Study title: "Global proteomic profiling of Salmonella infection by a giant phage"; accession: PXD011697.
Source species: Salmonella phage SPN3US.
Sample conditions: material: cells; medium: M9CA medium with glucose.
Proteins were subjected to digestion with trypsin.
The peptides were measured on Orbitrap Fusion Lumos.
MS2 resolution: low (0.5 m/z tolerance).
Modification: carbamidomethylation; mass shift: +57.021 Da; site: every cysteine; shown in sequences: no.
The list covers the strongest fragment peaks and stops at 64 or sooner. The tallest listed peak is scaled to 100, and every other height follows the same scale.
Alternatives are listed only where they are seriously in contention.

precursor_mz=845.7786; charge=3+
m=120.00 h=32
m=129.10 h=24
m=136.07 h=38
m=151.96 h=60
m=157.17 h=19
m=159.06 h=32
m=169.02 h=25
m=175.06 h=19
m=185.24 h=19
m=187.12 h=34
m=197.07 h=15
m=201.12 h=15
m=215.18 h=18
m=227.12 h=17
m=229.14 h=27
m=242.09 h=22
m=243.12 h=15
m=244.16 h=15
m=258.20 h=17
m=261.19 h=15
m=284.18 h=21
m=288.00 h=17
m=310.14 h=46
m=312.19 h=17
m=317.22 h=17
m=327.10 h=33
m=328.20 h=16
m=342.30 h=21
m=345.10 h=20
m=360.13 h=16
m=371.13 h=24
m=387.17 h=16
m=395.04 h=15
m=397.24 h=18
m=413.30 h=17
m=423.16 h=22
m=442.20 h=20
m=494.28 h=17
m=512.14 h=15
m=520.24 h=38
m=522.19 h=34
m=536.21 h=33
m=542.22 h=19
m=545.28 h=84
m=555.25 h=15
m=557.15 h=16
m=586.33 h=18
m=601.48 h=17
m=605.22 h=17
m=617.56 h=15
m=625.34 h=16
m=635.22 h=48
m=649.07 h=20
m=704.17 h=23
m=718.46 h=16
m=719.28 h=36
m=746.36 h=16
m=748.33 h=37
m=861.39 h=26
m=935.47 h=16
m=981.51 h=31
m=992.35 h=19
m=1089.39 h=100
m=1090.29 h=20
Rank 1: [Gln->pyro-Glu]-QTPPDLILLDLMLPGTDGLTLCR, confident
Modified residues: cyclisation to pyroglutamate on the N-terminus; Chemical formula: C112H187N27O35S2; Calculated mass: 2534.3124 Da; Error: +0.6 ppm
Matched peaks:
m=120.00 h=32 [unassigned]
m=129.10 h=24 [unassigned]
m=136.07 h=38 [unassigned]
m=151.96 h=60 [unassigned]
m=157.17 h=19 [unassigned]
m=159.06 h=32 [unassigned]
m=169.02 h=25 [unassigned]
m=175.06 h=19 [y1]
m=185.24 h=19 [unassigned]
m=187.12 h=34 [unassigned]
m=197.07 h=15 [unassigned]
m=201.12 h=15 [unassigned]
m=215.18 h=18 [unassigned]
m=227.12 h=17 [unassigned]
m=229.14 h=27 [unassigned]
m=242.09 h=22 [unassigned]
m=243.12 h=15 [unassigned]
m=244.16 h=15 [unassigned]
m=258.20 h=17 [unassigned]
m=261.19 h=15 [unassigned]
m=284.18 h=21 [unassigned]
m=288.00 h=17 [unassigned]
m=310.14 h=46 [b3]
m=312.19 h=17 [unassigned]
m=317.22 h=17 [unassigned]
m=327.10 h=33 [unassigned]
m=328.20 h=16 [unassigned]
m=342.30 h=21 [unassigned]
m=345.10 h=20 [unassigned]
m=360.13 h=16 [y6^2+]
m=371.13 h=24 [unassigned]
m=387.17 h=16 [unassigned]
m=395.04 h=15 [unassigned]
m=397.24 h=18 [unassigned]
m=413.30 h=17 [unassigned]
m=423.16 h=22 [unassigned]
m=442.20 h=20 [unassigned]
m=494.28 h=17 [unassigned]
m=512.14 h=15 [unassigned]
m=520.24 h=38 [unassigned]
m=522.19 h=34 [b5]
m=536.21 h=33 [unassigned]
m=542.22 h=19 [unassigned]
m=545.28 h=84 [y10^2+ or b10^2+]
m=555.25 h=15 [unassigned]
m=557.15 h=16 [unassigned]
m=586.33 h=18 [unassigned]
m=601.48 h=17 [unassigned]
m=605.22 h=17 [unassigned]
m=617.56 h=15 [unassigned]
m=625.34 h=16 [unassigned]
m=635.22 h=48 [b6]
m=649.07 h=20 [unassigned]
m=704.17 h=23 [unassigned]
m=718.46 h=16 [unassigned]
m=719.28 h=36 [y6]
m=746.36 h=16 [unassigned]
m=748.33 h=37 [b7]
m=861.39 h=26 [b8]
m=935.47 h=16 [y8]
m=981.51 h=31 [unassigned]
m=992.35 h=19 [y9]
m=1089.39 h=100 [y10]
m=1090.29 h=20 [y10 13C]